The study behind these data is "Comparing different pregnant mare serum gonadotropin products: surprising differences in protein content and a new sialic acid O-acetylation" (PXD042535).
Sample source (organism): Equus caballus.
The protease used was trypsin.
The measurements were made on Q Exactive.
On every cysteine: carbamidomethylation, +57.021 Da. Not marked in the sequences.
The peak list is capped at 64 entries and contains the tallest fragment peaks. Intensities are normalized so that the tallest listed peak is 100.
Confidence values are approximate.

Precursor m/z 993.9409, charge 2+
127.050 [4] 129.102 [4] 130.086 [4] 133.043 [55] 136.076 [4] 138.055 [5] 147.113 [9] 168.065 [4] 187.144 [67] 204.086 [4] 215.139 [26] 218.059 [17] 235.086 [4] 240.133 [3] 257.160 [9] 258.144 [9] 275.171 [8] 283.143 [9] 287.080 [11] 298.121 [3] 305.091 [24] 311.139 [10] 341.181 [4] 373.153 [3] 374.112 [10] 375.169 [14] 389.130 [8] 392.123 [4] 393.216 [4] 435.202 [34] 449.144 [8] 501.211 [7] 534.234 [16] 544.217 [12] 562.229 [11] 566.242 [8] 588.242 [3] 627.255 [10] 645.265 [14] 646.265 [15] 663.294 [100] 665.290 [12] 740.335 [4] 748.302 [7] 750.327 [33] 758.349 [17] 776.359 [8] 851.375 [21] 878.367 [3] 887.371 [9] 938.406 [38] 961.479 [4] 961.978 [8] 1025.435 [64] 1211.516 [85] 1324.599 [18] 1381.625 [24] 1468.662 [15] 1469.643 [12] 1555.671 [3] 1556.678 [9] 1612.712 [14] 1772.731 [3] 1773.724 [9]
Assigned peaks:
y1-H2O 129.102
y1-NH3 130.086
Imm-C(cam) 133.043
y1 147.113
a2 187.144
b2 215.139
int. CG 218.059
y2-H2O 257.160
y2-NH3 258.144
y2 275.171
int. CGS-H2O 287.080
int. CGS 305.091
b3 375.169
int. PMC 389.130
int. CGSS 392.123
y3 435.202
b5-H2O 501.211
y4 566.242
b6-H2O 588.242
b7-H2O 645.265
y5-NH3 646.265
y5 663.294
y6 750.327
b8-H2O 758.349
b8 776.359
y7 851.375
y16-NH3++ 878.367
y8 938.406
y9 1025.435
y10 1211.516
y12 1381.625
y13 1468.662
y15 1612.712
y16 1772.731
Putative peptide: TICGSSGIWSSTSPMCQK
How sure: 99%
Chemical formula: C81H131N23O29S3
Calculated monoisotopic mass: 1985.8645 Da
Precursor mass error: +1.4 ppm
Explained intensity: 78%
Backbone bonds with an ion: 14 of 17
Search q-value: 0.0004
Protein match: Selectin L (SELL, F7E0Z9)